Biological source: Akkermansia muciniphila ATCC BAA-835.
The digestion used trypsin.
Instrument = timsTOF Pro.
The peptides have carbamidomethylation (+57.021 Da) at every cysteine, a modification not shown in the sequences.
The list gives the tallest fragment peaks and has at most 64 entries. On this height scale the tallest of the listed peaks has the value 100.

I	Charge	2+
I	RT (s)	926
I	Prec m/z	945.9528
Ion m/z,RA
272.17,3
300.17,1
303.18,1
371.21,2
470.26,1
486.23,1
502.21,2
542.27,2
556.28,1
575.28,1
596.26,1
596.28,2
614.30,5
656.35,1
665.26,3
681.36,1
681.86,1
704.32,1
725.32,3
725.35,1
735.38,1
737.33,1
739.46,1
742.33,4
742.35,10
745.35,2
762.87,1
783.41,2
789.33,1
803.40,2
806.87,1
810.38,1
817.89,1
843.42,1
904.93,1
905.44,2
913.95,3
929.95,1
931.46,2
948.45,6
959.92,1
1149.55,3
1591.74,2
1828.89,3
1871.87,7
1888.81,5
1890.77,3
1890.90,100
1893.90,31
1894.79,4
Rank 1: WLAN(deam)GAQPSETVNSM(ox)IR - 0.75; another sequence or form - 0.25
Peak annotations: precursor 1890.90; b_7 742.35; y_8-NH3 948.45; b_6 614.30; y_10 1149.55; b_7-NH3 725.32; precursor-CH4SO^2+ 913.95; a_2 272.17; y_15 1591.74; b_6-H2O 596.28; b_3 371.21; b_4 486.23; y_10^2+ 575.28; b_2 300.17; y_6 735.38